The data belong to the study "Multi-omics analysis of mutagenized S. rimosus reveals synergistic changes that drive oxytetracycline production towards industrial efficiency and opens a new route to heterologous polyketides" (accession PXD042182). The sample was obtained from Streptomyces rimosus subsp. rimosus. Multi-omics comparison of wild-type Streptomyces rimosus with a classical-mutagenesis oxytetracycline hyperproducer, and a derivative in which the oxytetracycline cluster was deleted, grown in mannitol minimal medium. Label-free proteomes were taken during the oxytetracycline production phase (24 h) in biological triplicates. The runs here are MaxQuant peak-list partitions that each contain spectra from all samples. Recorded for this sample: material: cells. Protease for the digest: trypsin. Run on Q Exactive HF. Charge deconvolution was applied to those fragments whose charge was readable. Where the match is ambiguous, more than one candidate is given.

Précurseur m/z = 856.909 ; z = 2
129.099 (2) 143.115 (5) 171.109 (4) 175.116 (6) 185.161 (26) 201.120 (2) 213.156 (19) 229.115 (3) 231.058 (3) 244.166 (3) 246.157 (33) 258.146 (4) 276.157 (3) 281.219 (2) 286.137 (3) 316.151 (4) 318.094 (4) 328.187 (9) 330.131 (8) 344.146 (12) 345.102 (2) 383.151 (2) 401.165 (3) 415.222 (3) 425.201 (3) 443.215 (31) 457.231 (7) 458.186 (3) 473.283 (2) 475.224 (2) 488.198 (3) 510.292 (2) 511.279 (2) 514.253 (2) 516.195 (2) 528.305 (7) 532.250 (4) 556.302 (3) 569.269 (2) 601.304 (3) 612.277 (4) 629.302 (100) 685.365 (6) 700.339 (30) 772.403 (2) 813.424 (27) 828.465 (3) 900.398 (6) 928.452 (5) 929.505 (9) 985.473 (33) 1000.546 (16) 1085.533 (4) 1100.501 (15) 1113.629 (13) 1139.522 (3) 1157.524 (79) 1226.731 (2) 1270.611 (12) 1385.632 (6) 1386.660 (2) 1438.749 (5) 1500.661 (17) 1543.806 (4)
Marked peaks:
246.157 y2 +AR
475.224 y5 +GGD
532.250 y6 +G
629.302 y7 +P
700.339 y8 +A
813.424 y9 +L
928.452 y10 +D
985.473 y11 +G
1100.501 y12 +D
1157.524 y13 +G
1270.611 y14 +I
1385.632 y15 +D
1500.661 y16 +D
328.187 b3 +LVD
443.215 b4 +D
556.302 b5 +I
900.398 b9
612.277 y7-17
1139.522 y13-18
425.201 b4-18
415.222 a4
528.305 a5
330.131 internal VDD
344.146 internal DDI
401.165 internal DDIG
Proposed peptide: LVDDIGDGDLAPGGGDAR
ID confidence: near certain
Other contenders: -
Modifications: none
Molecular formula: C70H113N21O29
Intensity explained: 71%
Cleavages seen: 13 of 17
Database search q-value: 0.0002
Protein: 15-cis-phytoene synthase (crtB3, A0ABY3YV35)
Position in protein: 60-77
Observed mass: 1711.803 Da
Stretches of unproven order: L1-V2, G14-D16, A17-R18